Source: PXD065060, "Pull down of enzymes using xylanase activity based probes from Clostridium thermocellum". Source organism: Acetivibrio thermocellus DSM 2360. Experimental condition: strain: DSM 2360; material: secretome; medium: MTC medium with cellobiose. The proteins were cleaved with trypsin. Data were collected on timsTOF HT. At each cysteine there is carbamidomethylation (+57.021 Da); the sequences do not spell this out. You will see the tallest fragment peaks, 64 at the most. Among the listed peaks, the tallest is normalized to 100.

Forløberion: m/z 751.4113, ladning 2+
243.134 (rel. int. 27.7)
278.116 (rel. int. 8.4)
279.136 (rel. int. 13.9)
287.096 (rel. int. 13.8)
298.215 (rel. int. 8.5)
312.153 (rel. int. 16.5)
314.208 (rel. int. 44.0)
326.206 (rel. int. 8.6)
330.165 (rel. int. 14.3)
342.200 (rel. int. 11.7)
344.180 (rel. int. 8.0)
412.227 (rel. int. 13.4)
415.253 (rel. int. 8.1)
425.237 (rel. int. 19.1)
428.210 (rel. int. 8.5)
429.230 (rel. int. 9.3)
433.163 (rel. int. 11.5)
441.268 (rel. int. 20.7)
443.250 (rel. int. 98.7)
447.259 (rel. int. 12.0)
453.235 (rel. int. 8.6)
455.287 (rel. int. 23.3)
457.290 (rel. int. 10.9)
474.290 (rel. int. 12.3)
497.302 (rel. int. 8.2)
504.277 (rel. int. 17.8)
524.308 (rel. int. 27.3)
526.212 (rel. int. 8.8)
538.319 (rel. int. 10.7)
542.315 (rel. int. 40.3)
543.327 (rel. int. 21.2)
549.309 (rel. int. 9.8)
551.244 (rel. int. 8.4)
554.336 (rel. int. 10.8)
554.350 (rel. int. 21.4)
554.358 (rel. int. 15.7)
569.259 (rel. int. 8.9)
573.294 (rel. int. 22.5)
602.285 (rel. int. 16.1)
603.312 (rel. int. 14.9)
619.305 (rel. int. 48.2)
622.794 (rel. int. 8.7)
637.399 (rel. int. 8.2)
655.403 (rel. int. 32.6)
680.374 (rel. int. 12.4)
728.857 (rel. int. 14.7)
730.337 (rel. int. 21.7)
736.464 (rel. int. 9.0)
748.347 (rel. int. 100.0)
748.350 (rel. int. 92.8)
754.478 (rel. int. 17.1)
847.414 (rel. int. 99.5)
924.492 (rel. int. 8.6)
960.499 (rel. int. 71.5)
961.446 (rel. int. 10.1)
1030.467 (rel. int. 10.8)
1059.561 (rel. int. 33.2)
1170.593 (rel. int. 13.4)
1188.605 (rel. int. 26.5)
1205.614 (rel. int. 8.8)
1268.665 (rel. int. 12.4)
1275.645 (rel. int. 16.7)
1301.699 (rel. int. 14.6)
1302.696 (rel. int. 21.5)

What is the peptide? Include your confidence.
TVIEVLVEN(deam)GNVSK (0.98)

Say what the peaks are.
447.26 -> y4, 504.28 -> y5, 619.31 -> y6, 748.35 -> y7, 847.41 -> y8, 960.50 -> y9, 1059.56 -> y10, 1188.61 -> y11, 1301.70 -> y12, 314.21 -> b3, 443.25 -> b4, 542.32 -> b5, 655.40 -> b6, 754.48 -> b7, 1268.67 -> b12, 602.29 -> y6-NH3, 730.34 -> y7-H2O, 1170.59 -> y11-H2O, 425.24 -> b4-H2O, 524.31 -> b5-H2O, 637.40 -> b6-H2O, 736.46 -> b7-H2O, 415.25 -> a4, 243.13 -> internal-IE, 342.20 -> internal-VIE, 441.27 -> internal-VIEV, 455.29 -> internal-IEVL, 1302.70 -> y12 iso1